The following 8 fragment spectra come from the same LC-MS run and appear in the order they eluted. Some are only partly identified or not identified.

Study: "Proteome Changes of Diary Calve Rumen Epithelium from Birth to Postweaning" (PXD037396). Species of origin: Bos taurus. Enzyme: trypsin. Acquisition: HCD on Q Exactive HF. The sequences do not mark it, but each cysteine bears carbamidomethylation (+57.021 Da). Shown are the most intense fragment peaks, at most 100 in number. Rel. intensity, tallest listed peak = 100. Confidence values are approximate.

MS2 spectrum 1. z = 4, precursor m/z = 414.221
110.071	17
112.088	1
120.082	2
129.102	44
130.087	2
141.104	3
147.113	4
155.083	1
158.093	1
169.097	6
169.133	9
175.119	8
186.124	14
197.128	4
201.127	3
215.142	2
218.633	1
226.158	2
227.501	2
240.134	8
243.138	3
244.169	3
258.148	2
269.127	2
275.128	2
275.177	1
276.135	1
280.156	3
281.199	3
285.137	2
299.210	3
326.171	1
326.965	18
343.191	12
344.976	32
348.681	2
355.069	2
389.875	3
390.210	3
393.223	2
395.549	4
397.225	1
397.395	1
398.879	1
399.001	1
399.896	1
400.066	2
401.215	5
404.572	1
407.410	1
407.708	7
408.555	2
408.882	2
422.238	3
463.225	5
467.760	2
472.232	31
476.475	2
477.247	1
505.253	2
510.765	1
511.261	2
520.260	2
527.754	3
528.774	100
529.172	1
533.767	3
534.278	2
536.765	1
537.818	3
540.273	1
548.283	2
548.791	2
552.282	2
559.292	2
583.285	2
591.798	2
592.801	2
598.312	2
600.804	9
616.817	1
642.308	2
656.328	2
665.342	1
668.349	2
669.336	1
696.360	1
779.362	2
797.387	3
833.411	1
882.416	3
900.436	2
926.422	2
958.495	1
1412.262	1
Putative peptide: PVEKPGNVHHHFQK
Probability correct: 90%
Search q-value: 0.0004
Peak identities: 129.102 is y1-H2O | 110.071 is imm(H) | 600.804 is y10(2+) | 169.133 is a2 | 147.113 is y1 | 197.128 is b2 | 280.156 is y4(2+) | 422.238 is y3 | 258.148 is y2-NH3 | 120.082 is imm(F) | 559.292 is y4 | 552.282 is y9(2+) | 130.087 is y1-NH3 | 656.328 is y11-NH3(2+) | 348.681 is y5(2+) | 548.283 is b10(2+) | 326.171 is b3 | 218.633 is b4-H2O(2+) | 616.817 is b11(2+) | 958.495 is b9 | 833.411 is y6 | 696.360 is y5

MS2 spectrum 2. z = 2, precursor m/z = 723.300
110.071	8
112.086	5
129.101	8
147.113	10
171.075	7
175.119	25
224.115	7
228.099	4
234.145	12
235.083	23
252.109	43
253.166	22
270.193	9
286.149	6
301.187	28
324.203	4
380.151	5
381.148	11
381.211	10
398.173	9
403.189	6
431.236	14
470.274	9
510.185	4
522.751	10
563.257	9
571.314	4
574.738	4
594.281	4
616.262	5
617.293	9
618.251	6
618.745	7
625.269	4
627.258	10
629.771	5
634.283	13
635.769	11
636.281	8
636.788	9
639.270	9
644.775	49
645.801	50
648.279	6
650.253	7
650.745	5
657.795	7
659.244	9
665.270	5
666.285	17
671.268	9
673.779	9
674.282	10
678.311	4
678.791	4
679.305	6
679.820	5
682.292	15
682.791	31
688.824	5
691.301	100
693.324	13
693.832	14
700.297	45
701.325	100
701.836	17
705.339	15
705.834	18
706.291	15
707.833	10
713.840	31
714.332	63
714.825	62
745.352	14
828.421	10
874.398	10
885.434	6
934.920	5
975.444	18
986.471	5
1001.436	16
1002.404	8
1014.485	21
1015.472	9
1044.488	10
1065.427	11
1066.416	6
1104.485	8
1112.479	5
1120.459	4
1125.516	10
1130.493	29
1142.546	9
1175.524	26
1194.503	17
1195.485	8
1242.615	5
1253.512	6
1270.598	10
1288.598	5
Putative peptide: NHEEEM[Oxidation]KEFSK with a sodium ion in place of a proton (+21.982 Da) (unlocalised)
Probability correct: 40%
Peak identities: 691.301 is prec-CH4SO(2+) | 252.109 is b2 | 1130.493 is y9-CH4SO | 235.083 is b2-NH3 | 1194.503 is y9 | 666.285 is y10(2+) | 634.283 is y10-CH4SO(2+) | 234.145 is y2 | 381.148 is b3 | 147.113 is y1 | 381.211 is y3 | 129.101 is y1-H2O | 110.071 is imm(H) | 224.115 is a2 | 650.253 is b10(2+) | 510.185 is b4

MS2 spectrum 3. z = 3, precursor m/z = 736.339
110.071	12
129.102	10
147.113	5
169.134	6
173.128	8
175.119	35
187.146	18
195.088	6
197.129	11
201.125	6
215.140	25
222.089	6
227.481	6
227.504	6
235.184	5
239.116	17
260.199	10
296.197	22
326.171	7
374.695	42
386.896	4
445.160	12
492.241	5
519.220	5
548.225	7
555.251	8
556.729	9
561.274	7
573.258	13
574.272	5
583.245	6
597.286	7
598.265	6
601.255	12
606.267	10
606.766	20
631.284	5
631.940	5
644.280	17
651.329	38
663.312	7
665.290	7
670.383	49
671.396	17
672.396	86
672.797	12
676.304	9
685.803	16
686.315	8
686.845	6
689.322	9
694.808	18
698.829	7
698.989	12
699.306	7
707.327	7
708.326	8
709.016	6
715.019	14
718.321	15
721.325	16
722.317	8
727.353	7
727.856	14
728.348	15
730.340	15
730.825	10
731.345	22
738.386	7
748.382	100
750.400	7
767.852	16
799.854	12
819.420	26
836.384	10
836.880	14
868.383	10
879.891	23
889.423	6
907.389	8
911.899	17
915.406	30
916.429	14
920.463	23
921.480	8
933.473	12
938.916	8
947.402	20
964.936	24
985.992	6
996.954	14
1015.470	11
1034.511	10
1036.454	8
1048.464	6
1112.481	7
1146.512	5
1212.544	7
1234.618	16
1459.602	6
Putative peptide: LTVASHEEM[Oxidation]HNTAPPGQGHR, carrying a sodium ion in place of a proton (+21.982 Da) at an undetermined site
Probability correct: 90%
Peak identities: 748.382 is y7 | 374.695 is y7(2+) | 651.329 is y6 | 175.119 is y1 | 915.406 is y17-CH4SO(2+) | 819.420 is y8 | 215.140 is b2 | 879.891 is y16-CH4SO(2+) | 920.463 is y9 | 296.197 is b3-H2O | 731.345 is y7-NH3 | 947.402 is y17(2+) | 187.146 is a2 | 694.808 is b12(2+) | 911.899 is y16(2+) | 644.280 is b11(2+) | 685.803 is b12-H2O(2+) | 730.340 is prec-H2O(3+) | 996.954 is y18(2+) | 110.071 is imm(H) | 799.854 is y14(2+) | 197.129 is b2-H2O | 868.383 is y15(2+) | 1034.511 is y10 | 1036.454 is b9 | 326.171 is y6(2+) | 738.386 is b7 | 1459.602 is b13 | 631.940 is y17(3+) | 574.272 is internal PPGQGH

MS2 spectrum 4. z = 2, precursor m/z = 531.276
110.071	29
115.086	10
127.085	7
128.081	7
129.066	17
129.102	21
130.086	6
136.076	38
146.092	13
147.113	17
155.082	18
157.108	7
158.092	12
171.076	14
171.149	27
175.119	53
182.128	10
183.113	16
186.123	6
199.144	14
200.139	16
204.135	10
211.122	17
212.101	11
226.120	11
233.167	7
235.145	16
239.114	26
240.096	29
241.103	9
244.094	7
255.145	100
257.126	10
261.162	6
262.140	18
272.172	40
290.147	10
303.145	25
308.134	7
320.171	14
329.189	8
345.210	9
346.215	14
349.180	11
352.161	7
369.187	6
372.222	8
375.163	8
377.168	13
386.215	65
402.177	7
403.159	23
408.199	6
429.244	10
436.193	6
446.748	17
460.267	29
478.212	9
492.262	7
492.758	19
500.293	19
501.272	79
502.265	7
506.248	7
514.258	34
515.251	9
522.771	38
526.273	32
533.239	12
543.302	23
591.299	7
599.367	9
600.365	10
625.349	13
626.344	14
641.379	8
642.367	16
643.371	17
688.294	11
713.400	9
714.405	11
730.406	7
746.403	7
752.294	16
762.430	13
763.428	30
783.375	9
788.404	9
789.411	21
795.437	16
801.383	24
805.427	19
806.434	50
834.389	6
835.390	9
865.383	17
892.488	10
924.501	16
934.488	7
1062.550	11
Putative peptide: QQYVR[Deamidated]GGPR
Probability correct: 90%
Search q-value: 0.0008
Peak identities: 255.145 is y2-NH3 | 386.215 is y4 | 175.119 is y1 | 272.172 is y2 | 136.076 is imm(Y) | 522.771 is prec-NH3(2+) | 526.273 is y5-NH3 | 240.096 is b2-NH3 | 239.114 is b2-H2O | 403.159 is b3-NH3 | 543.302 is y5 | 805.427 is y7 | 642.367 is y6 | 625.349 is y6-NH3 | 158.092 is y1-NH3 | 212.101 is internal GGP | 257.126 is b2 | 788.404 is y7-NH3 | 329.189 is y3 | 157.108 is y1-H2O | 402.177 is b3-H2O | 369.187 is y4-NH3

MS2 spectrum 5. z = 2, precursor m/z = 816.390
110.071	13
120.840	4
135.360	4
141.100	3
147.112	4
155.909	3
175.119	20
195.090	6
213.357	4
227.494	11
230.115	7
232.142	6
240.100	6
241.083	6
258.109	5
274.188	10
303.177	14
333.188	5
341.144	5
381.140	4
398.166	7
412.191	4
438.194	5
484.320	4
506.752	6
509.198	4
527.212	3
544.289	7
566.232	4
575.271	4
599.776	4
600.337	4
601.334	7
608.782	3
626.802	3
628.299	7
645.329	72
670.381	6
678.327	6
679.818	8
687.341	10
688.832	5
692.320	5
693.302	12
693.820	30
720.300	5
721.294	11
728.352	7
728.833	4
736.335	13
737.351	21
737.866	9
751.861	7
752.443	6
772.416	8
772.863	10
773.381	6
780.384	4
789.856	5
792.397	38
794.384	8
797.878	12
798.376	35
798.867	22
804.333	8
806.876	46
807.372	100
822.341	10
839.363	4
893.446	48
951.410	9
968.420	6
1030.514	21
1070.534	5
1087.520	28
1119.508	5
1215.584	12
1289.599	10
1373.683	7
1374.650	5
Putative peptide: QEGTQGHTFPTNTGR selected as M+1
Probability correct: 99%
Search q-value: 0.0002
Peak identities: 807.372 is prec-NH3(2+) | 645.329 is y6 | 893.446 is y8 | 806.876 is prec-H2O(2+) | 792.397 is y7 | 1087.520 is y10 | 1030.514 is y9 | 175.119 is y1 | 110.071 is imm(H) | 1215.584 is y11 | 721.294 is b7-NH3 | 822.341 is b8-NH3 | 687.341 is y13(2+) | 751.861 is y14(2+) | 628.299 is y6-NH3 | 230.115 is a2 | 398.166 is b4-H2O | 1373.683 is y13 | 678.327 is y13-H2O(2+) | 241.083 is b2-NH3 | 232.142 is y2 | 506.752 is y9-H2O(2+) | 968.420 is b9-H2O | 240.100 is b2-H2O | 195.090 is internal GH | 720.300 is b7-H2O | 258.109 is b2 | 333.188 is y3 | 839.363 is b8 | 599.776 is y11-NH3(2+) | 728.833 is b14(2+) | 527.212 is b5-NH3

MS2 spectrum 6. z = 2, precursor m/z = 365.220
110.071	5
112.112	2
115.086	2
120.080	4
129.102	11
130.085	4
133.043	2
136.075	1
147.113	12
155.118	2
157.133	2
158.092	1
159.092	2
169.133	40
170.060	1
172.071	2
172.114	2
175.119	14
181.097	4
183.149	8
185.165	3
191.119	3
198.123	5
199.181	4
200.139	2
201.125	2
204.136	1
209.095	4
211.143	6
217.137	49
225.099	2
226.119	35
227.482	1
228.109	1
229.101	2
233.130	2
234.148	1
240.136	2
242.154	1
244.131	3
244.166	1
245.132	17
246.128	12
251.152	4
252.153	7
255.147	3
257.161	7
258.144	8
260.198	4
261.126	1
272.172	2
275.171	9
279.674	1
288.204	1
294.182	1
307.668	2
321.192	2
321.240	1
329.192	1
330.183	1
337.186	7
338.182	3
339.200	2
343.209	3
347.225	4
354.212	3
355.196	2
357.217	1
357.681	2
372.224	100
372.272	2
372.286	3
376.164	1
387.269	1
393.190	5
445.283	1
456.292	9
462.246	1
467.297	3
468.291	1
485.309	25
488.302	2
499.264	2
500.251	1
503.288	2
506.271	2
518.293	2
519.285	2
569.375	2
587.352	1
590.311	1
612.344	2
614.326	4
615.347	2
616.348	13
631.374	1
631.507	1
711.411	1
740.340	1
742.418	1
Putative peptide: IMIPAGK
Probability correct: 99%
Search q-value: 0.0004
Peak identities: 372.224 is y4 | 217.137 is a2 | 226.119 is internal PAG | 485.309 is y5 | 245.132 is b2 | 616.348 is y6 | 147.113 is y1 | 129.102 is y1-H2O | 275.171 is y3 | 258.144 is y3-NH3 | 183.149 is internal IP-CO | 257.161 is y3-H2O | 211.143 is internal IP | 130.085 is y1-NH3 | 354.212 is y4-H2O | 339.200 is internal IPAG | 355.196 is y4-NH3 | 204.136 is y2

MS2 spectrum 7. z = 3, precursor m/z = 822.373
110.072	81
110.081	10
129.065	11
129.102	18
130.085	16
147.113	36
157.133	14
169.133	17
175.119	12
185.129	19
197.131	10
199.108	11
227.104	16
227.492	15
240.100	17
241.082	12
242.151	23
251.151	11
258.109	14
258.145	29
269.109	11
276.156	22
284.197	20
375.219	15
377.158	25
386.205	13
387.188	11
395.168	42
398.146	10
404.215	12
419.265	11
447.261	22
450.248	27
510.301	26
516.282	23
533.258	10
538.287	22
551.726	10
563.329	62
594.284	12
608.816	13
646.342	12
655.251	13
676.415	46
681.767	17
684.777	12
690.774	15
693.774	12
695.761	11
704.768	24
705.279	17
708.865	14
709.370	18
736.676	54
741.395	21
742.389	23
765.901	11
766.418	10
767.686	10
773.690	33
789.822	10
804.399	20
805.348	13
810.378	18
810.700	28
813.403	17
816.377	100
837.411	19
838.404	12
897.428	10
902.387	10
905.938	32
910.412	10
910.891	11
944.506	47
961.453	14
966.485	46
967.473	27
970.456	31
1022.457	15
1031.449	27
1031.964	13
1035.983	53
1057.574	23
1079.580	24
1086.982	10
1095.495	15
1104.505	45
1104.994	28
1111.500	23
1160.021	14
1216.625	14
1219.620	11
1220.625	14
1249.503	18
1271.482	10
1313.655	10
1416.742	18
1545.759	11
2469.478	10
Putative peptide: no reliable match

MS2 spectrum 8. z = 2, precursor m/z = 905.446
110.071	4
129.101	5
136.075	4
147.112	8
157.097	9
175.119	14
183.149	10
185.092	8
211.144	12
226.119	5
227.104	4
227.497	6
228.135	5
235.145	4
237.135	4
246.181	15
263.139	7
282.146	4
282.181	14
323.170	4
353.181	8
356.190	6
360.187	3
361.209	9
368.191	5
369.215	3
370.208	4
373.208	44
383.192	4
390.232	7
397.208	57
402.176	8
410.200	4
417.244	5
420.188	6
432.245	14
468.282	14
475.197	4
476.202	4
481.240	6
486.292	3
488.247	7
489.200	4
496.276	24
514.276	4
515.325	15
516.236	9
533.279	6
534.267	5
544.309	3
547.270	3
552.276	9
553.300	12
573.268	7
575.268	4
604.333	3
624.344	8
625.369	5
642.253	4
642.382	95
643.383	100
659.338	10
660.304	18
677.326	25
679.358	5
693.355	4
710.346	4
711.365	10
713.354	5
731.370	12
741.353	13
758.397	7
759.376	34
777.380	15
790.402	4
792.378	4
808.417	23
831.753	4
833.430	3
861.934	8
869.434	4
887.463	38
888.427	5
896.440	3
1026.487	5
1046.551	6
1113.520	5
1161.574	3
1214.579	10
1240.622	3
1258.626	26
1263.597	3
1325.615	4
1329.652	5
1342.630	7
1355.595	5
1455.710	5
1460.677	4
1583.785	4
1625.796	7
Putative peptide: SPPQAAPN[Deamidated]GGVASAAGLESK
Probability correct: 85%
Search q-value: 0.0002
Peak identities: 1258.626 is y14 | 157.097 is a2 | 552.276 is b6 | 147.112 is y1 | 185.092 is b2 | 861.934 is y19(2+) | 1625.796 is y18 | 481.240 is b5 | 1046.551 is y12 | 129.101 is y1-H2O | 534.267 is b6-H2O | 1329.652 is y15 | 410.200 is b4 | 282.146 is b3 | 1240.622 is y14-H2O | 604.333 is y6 | 833.430 is y9 | 1161.574 is y13 | 896.440 is prec-H2O(2+)